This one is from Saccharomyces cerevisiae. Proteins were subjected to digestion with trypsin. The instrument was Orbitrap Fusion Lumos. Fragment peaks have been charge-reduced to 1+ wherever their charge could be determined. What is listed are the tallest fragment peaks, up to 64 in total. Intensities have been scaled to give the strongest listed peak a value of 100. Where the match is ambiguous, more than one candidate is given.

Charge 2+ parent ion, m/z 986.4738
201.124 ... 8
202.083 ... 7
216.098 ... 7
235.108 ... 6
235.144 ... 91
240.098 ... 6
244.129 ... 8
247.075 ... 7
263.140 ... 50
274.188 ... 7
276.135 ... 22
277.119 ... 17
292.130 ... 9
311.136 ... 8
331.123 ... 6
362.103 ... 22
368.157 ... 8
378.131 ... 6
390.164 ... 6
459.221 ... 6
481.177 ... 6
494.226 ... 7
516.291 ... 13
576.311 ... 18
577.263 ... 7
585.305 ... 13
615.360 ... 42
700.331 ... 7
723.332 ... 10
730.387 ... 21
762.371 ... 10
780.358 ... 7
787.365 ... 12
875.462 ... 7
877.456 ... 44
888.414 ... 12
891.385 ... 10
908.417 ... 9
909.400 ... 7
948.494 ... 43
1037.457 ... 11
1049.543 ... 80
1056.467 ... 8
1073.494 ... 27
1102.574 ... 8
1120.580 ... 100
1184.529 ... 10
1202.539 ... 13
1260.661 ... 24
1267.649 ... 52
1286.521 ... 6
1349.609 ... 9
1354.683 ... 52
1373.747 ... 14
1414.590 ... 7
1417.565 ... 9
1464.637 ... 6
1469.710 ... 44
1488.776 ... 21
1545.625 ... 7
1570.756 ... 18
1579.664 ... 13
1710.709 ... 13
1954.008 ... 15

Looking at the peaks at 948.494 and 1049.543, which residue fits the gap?
A difference of 101.049 is observed; it matches threonine (T), residue mass 101.048.

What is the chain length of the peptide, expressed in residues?
18 residues in total.

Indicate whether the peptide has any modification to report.
The answer is no.

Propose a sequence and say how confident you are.
ISSNTDSFATAFDVNQVR
P(correct): 99%

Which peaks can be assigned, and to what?
m/z 201.124: b2
m/z 202.083: internal SN
m/z 216.098: internal NT
m/z 235.108: internal SF
m/z 244.129: internal ATA
m/z 274.188: y2
m/z 390.164: internal SSNT
m/z 516.291: y4
m/z 615.360: y5
m/z 730.387: y6
m/z 877.456: y7
m/z 948.494: y8
m/z 1049.543: y9
m/z 1102.574: y10-H2O
m/z 1120.580: y10
m/z 1267.649: y11
m/z 1354.683: y12
m/z 1469.710: y13
m/z 1570.756: y14

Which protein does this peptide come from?
Coatomer subunit gamma (SEC21, P32074), residues 590 to 607.

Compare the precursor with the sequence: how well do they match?
Calculated m/z: 986.4740; error: -0.2 ppm.

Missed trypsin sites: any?
Missed cleavages: none.